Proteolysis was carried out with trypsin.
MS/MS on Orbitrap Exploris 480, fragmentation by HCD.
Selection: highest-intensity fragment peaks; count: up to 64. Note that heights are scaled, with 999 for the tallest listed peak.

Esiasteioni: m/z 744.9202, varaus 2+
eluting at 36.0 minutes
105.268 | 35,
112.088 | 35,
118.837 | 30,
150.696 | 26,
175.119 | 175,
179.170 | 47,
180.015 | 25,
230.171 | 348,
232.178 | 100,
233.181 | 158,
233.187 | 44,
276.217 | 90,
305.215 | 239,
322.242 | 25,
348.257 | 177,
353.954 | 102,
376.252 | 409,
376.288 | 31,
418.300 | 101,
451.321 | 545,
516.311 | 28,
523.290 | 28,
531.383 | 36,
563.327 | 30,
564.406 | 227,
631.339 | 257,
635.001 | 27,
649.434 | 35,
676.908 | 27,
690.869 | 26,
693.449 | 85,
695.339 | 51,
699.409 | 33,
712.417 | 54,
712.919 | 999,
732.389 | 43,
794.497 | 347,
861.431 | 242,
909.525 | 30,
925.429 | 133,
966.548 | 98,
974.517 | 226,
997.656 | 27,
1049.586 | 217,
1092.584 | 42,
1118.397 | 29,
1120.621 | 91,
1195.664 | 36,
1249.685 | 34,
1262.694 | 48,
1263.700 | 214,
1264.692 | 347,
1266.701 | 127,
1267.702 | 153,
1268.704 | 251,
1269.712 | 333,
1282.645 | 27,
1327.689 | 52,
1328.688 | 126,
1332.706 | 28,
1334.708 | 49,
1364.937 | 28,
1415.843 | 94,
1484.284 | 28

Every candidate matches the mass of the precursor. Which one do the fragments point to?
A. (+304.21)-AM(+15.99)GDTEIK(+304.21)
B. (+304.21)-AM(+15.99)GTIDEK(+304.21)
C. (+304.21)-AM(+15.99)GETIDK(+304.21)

Choice A, (+304.21)-AM(+15.99)GDTEIK(+304.21). b and y ions that find a matching peak: 10 for A, 5 for B and 5 for C.

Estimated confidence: 0.99
Fragment assignments:
712.919 precursor-CH4SO^2+
451.321 y1
376.252 b1
794.497 y4
631.339 b4-CH4SO
861.431 b6-CH4SO
305.215 cleaved tag
564.406 y2
974.517 b7-CH4SO
1049.586 y7-CH4SO
348.257 a1
925.429 b6
966.548 y6
693.449 y3
695.339 b4
732.389 b5-CH4SO
909.525 y5
516.311 b3-CH4SO
523.290 b2